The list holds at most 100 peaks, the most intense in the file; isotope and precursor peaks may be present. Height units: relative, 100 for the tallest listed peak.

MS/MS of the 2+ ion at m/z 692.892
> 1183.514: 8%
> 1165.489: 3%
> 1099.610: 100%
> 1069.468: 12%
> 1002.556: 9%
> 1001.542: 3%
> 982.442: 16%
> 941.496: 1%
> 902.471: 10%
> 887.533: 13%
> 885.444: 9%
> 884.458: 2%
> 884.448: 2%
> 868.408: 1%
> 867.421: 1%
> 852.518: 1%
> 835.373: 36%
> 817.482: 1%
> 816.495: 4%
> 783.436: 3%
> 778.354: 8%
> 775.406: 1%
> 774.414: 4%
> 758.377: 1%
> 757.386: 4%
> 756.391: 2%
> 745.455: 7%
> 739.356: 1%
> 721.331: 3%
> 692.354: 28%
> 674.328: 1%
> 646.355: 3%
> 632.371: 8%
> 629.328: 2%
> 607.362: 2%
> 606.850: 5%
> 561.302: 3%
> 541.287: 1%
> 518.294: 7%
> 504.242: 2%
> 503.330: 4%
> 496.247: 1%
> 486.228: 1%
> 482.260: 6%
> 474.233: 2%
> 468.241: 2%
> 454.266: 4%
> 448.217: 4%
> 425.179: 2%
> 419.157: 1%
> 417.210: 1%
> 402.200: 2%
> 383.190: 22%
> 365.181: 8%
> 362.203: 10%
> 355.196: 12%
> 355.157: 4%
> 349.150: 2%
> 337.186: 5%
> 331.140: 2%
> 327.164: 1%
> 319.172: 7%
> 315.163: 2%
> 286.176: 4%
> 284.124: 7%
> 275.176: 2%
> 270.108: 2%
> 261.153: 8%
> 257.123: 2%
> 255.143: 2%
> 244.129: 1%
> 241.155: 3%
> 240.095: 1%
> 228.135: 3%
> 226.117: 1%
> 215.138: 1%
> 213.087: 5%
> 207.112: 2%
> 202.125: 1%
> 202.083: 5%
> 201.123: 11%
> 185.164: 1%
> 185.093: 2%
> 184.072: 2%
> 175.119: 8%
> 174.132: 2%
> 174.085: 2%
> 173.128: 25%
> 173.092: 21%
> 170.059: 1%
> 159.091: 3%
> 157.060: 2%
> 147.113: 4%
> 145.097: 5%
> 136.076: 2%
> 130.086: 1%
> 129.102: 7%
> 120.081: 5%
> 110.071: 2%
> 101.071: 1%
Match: TAIPDAAIESIKR (confidence 0.99)
Modifications: none
Monoisotopic mass: 1383.7722 Da
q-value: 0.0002
Order not fixed by the main ion series: T1-A2, S10-K12
Fragment assignments: y10 1099.610; b2 173.092; y8 887.533; y9 1002.556; y5 632.371; y1 175.119; y6 745.455; internal-PDA 284.124; a2 145.097; y11++ 606.850; b3 286.176; y4 503.330; y7 816.495; internal-PDAAI 468.241

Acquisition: Sample: Verticillium dahliae JR2. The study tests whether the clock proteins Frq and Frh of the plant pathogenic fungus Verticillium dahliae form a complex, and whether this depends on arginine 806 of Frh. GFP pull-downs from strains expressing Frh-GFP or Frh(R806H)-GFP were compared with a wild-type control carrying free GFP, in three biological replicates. Conditions of this sample: strain: JR2; material: mycelium; medium: simulated xylem medium; time: 2 days; extract: GFP pull-down eluate. The protein sample was treated with trypsin for digestion. The experiment used Q Exactive HF as its mass spectrometer. Peaks come from MaxQuant's processed lists, in which most multiply charged fragments are given as 1+.